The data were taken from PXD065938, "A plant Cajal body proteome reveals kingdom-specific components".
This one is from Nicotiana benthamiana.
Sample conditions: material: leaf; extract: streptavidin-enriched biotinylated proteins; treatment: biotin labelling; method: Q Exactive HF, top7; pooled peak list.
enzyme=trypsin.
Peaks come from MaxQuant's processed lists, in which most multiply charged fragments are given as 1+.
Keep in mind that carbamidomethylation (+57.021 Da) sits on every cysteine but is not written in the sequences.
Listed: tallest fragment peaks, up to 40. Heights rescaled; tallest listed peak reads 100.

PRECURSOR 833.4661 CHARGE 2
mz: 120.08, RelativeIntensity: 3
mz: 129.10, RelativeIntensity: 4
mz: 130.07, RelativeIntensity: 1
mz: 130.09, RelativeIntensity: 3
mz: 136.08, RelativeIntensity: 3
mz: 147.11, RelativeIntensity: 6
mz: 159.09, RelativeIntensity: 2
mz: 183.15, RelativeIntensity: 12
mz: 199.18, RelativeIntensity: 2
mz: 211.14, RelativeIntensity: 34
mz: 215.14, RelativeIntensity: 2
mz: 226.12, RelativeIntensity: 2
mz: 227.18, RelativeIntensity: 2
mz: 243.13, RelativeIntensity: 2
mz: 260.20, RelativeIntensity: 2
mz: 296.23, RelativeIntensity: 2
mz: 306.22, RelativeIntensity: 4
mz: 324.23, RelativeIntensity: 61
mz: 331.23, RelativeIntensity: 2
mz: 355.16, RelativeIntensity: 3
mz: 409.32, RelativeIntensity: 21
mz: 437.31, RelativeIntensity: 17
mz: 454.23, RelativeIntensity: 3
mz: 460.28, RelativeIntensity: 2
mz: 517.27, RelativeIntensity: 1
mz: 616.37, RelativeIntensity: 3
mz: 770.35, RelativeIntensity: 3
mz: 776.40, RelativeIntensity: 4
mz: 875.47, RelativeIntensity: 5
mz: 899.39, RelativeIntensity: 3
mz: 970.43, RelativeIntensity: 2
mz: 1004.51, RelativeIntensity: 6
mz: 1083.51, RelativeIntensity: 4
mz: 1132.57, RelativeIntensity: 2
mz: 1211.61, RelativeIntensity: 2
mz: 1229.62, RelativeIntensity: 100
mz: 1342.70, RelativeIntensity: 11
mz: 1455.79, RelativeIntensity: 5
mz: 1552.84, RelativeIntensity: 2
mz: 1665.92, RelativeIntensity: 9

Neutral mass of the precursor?
Mass (neutral) 1664.918 Da, computed as (m/z − 1.00728) × 2.

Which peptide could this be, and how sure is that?
* LPLLPQEVCGVEALK | confident, 99%

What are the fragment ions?
ion	m/z
y1 +K	147.11
y2 +L	260.20
y3 +A	331.23
y4 +E	460.28
y6 +GV	616.37
y7 +C	776.40
y8 +V	875.47
y9 +E	1004.51
y10 +Q	1132.57
y11 +P	1229.62
y12 +L	1342.70
y13 +L	1455.79
y14 +P	1552.84
b2 +LP	211.14
b3 +L	324.23
b4 +L	437.31
y1-H2O	129.10
y1-NH3	130.09
y11-H2O	1211.61
b3-H2O	306.22
a2	183.15
a3	296.23
a4	409.32
parent	1665.92
int LL-CO	199.18
int PQ	226.12
int LL	227.18
int PQE	355.16
int PQEV	454.23

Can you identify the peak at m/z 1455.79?
For m/z 1455.79, the assignment is y13: the last 13 residues (LLPQEVCGVEALK), charge 1+.